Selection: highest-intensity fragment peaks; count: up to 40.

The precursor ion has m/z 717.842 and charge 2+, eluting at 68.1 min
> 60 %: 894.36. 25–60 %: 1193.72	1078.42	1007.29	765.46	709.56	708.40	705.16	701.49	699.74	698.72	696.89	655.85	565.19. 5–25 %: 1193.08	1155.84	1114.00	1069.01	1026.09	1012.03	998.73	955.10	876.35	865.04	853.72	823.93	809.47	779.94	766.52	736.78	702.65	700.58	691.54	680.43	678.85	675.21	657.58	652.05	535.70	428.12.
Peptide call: IQDAIESLEDC[+71.0371]K 0.99
Calculated mass: 1433.6708 Da; Bonds covered: 6 of 11; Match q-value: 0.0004; Source protein: phosphoenolpyruvate--glycerone phosphotransferase (CPZ25_014545, A0A4P9CCB3); Position in protein: 51-62; Protein's organism: Eubacterium maltosivorans; Measured neutral mass: 1433.669 Da
Fragment ions: 428.12 b4 | 565.19 y4 | 708.40 precursor-18(2+) | 765.46 y6 | 876.35 y7-18 | 894.36 y7 | 1007.29 y8 | 1078.42 y9 | 1193.72 y10

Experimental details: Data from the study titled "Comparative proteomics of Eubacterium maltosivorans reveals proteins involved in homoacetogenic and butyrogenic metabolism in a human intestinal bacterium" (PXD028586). Sample organism: Eubacterium maltosivorans. Eubacterium maltosivorans, a human intestinal acetogen, was grown on lactate plus acetate, on H2/CO2, or on glucose to find proteins involved in lactate use and in the Wood-Ljungdahl pathway. Cell proteomes from each growth condition (three biological replicates each) were compared. Sample conditions: material: cells; time: late exponential phase. Protein cleavage by trypsin. Recorded with CID fragmentation (instrument: LTQ Orbitrap). Low-resolution MS/MS; allow 0.5 m/z on fragment masses.